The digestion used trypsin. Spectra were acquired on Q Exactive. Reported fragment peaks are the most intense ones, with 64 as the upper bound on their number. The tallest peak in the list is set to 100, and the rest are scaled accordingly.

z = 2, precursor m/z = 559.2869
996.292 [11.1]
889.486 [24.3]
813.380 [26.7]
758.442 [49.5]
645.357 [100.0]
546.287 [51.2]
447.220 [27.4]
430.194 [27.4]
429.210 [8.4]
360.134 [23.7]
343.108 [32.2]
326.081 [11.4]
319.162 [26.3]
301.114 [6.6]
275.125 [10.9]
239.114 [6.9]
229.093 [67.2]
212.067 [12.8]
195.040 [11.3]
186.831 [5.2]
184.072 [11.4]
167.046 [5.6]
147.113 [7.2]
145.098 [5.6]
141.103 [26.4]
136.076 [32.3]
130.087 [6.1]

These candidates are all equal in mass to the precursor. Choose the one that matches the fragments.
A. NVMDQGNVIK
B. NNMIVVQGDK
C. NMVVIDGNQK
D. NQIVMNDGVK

NNMIVVQGDK, candidate B.

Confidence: 99%
Interpreted peaks:
y1 +K	147.113
y3 +GD	319.162
y4 +Q	447.220
y5 +V	546.287
y6 +V	645.357
y7 +I	758.442
y8 +M	889.486
b2 +NN	229.093
b3 +M	360.134
y1-NH3	130.087
y4-H2O	429.210
y4-NH3	430.194
b2-NH3	212.067
b3-NH3	343.108
QGD internal	301.114